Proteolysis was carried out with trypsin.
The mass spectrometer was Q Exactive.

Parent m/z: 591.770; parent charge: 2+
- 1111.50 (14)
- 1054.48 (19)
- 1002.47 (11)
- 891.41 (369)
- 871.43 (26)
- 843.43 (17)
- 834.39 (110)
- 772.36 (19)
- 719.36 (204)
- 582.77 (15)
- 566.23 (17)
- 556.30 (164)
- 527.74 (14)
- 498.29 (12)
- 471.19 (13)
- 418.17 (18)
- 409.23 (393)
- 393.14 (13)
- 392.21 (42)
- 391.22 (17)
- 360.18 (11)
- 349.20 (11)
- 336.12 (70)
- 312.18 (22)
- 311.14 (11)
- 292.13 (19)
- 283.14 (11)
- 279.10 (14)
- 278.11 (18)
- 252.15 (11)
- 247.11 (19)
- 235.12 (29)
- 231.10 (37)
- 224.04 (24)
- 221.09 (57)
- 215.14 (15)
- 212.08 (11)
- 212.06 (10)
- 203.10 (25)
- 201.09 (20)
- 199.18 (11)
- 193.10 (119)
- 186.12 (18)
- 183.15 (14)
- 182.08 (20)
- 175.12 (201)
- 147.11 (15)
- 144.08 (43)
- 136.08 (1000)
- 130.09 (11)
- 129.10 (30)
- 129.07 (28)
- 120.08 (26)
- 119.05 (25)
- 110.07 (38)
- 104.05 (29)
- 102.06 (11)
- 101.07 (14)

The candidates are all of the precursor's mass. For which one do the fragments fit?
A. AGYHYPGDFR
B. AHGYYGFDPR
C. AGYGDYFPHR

C. b and y ion matches: 7 for A, 2 for B and 13 for C.

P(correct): 0.99
Ion assignments:
  175.12 y1 +R
  312.18 y2 +H
  409.23 y3 +P
  556.30 y4 +F
  719.36 y5 +Y
  360.18 y5(2+)
  834.39 y6 +D
  891.41 y7 +G
  1054.48 y8 +Y
  527.74 y8(2+)
  1111.50 y9 +G
  129.07 b2 +AG
  292.13 b3 +Y
  391.22 y3-H2O
  392.21 y3-NH3
  101.07 a2
  582.77 p-H2O(2+)
  193.10 internal GY-CO
  221.09 internal GY
  278.11 internal GYG
  279.10 internal DY
  311.14 internal YF
  336.12 internal YGD
  393.14 internal GYGD
  110.07 imm(H)
  120.08 imm(F)
  136.08 imm(Y)